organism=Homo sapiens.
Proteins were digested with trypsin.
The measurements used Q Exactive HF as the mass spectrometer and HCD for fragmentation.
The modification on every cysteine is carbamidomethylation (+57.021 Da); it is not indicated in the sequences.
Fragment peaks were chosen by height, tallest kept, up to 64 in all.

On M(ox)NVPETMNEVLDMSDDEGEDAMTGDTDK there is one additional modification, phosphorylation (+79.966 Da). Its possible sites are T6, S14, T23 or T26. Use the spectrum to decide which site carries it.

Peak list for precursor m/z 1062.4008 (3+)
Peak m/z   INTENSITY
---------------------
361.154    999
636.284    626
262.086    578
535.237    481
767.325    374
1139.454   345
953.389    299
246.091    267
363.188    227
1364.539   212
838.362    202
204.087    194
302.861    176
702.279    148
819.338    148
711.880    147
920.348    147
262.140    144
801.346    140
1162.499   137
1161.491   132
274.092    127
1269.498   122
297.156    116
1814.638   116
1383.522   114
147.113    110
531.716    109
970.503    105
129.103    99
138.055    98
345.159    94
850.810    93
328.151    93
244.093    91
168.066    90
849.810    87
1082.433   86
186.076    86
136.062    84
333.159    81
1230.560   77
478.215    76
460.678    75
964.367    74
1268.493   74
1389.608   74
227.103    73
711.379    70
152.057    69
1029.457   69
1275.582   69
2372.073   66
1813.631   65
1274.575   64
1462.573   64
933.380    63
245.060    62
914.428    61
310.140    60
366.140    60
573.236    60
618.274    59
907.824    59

The ion evidence from b7 at 819.338, b10 at 1161.491 and b12 at 1389.608 matches a modified S14 and not a modification on T6. y6 at 636.284, y7 at 767.325 and y11 at 1139.454: consistent with S14, not with T23. S14 accounts for y5 at 535.237, y6 at 636.284 and y7 at 767.325, which T26 cannot do. The position is S14, as in M(ox)NVPETMNEVLDMS(ph)DDEGEDAMTGDTDK.

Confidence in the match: strong
Peaks accounted for: y1-H2O (129.10), y1 (147.11), PE internal (227.10), NE internal (244.09), b2-NH3 (245.06), MN internal (246.09), b2 (262.09), y2 (262.14), b3-CH4SO (297.16), PET-H2O internal (310.14), PET internal (328.15), a3 (333.16), b3 (361.15), y3 (363.19), y4 (478.22), y5 (535.24), PETMN internal (573.24), y6-H2O (618.27), y6 (636.28), PETMNE internal (702.28), y7 (767.33), b7 (819.34), y8 (838.36), y16-H3PO4^2 (849.81), b8 (933.38), y9 (953.39), y10 (1082.43), y11 (1139.45), b10 (1161.49), b10 M+1 (1162.50), y12 (1268.49), b11 (1274.58), b11 M+1 (1275.58), y13 (1383.52), b12 (1389.61), y17-H3PO4 (1813.63), y17-H3PO4 M+1 (1814.64)